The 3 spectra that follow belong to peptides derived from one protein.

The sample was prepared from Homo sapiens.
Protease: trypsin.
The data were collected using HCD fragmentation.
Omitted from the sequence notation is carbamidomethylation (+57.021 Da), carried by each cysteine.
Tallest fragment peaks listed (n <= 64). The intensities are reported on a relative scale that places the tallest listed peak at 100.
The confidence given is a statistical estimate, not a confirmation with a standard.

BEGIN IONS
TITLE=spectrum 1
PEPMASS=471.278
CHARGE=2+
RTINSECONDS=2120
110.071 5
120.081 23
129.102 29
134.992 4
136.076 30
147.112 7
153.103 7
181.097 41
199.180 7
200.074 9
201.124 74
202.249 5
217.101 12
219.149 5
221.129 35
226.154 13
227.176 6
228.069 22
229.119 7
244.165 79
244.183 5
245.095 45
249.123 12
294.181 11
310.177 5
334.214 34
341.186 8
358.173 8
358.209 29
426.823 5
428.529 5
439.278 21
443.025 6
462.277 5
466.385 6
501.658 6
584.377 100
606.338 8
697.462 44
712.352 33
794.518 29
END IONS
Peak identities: 129.102 -> y1-H2O, 147.112 -> y1, 181.097 -> b2-CH4SO, 199.180 -> internal-LL-CO, 217.101 -> a2, 226.154 -> y2-H2O, 227.176 -> internal-LL, 244.165 -> y2, 245.095 -> b2, 294.181 -> b3-CH4SO, 341.186 -> y3-NH3, 358.209 -> y3, 439.278 -> parent-CH4SO²⁺, 462.277 -> parent-H2O²⁺, 584.377 -> y5, 697.462 -> y6, 794.518 -> y7
Proposed peptides:
#1 M(ox)PLLLNPK - 0.99

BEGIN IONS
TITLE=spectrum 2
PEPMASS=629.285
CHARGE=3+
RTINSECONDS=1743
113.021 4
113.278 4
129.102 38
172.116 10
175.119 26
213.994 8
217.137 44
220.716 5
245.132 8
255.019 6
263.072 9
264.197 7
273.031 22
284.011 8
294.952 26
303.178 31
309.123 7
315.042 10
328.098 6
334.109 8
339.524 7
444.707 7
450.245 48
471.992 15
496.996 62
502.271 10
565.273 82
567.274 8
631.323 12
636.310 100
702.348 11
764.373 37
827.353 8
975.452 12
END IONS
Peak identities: 175.119 -> y1, 217.137 -> a2, 245.132 -> b2, 263.072 -> internal-DM(ox), 303.178 -> y2, 334.109 -> internal-ADM(ox), 450.245 -> y3, 502.271 -> b4, 565.273 -> y4, 636.310 -> y5, 702.348 -> b6, 764.373 -> y6, 975.452 -> b9
Proposed peptides:
#1 MLKEEASADM(ox)QADFQR - 0.99

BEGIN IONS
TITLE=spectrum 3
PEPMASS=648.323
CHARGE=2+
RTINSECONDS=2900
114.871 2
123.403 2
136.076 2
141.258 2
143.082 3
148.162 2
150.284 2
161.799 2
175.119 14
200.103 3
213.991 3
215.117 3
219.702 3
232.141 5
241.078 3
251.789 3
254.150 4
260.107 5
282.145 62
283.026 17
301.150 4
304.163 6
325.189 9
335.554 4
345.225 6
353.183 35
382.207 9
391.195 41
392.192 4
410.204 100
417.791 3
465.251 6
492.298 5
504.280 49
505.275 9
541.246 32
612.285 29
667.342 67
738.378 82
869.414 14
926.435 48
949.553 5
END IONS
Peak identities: 136.076 -> Imm-Y, 143.082 -> internal-AA, 175.119 -> y1, 200.103 -> internal-AAG, 260.107 -> internal-AGM, 282.145 -> b3-NH3, 304.163 -> y2, 353.183 -> b4-NH3, 391.195 -> y3, 410.204 -> b5-NH3, 504.280 -> y4, 541.246 -> b6-NH3, 612.285 -> b7-NH3, 667.342 -> y5, 738.378 -> y6, 869.414 -> y7, 926.435 -> y8
Proposed peptides:
#1 QVAAGMAYLSER - 0.99

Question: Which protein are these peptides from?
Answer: Muscle, skeletal receptor tyrosine-protein kinase (MUSK, O15146).

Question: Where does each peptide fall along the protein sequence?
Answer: MPLLLNPK (557-564), MLKEEASADMQADFQR (610-625), QVAAGMAYLSER (708-719).

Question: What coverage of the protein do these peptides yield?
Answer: The peptides cover 36 of the 869 residues, i.e. 4%.